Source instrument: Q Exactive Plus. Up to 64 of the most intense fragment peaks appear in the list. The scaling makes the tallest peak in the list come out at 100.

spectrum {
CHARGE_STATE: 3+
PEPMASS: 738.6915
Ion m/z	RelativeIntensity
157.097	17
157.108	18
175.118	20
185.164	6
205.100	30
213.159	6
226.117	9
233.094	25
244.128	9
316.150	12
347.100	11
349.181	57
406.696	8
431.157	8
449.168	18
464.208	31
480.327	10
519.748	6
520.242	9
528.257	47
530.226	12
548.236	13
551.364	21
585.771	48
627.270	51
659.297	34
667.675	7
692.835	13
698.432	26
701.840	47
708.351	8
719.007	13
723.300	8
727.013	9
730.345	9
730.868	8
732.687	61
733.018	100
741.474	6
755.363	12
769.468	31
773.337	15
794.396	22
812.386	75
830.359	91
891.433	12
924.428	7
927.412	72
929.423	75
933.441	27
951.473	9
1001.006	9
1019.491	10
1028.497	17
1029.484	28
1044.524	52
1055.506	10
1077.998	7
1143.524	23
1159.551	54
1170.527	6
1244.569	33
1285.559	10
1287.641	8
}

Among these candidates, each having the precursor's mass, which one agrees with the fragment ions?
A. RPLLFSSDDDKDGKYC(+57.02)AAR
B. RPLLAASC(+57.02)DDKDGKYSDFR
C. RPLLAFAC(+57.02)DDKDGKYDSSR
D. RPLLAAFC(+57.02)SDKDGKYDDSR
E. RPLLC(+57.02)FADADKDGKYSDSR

C = RPLLAFAC(+57.02)DDKDGKYDSSR.

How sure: 99%
Fragment assignments:
- y1, 175.118
- y3, 349.181
- y4, 464.208
- y5, 627.270
- y6, 755.363
- y7, 812.386
- y7(2+), 406.696
- y8, 927.412
- y9, 1055.506
- y9(2+), 528.257
- y10, 1170.527
- y10(2+), 585.771
- y11, 1285.559
- y12(2+), 723.300
- y18(2+), 1029.484
- b4, 480.327
- b5, 551.364
- b6, 698.432
- b7, 769.468
- b9, 1044.524
- b10, 1159.551
- b11, 1287.641
- b12(2+), 701.840
- b13(2+), 730.345
- b14(2+), 794.396
- b16(2+), 933.441
- y1-H2O, 157.108
- y9-NH3(2+), 519.748
- b12-H2O(2+), 692.835
- a7, 741.474
- prec-H2O(3+), 732.687
- prec-NH3(3+), 733.018
- internal DK, 244.128
- internal AC(+57.02)D, 347.100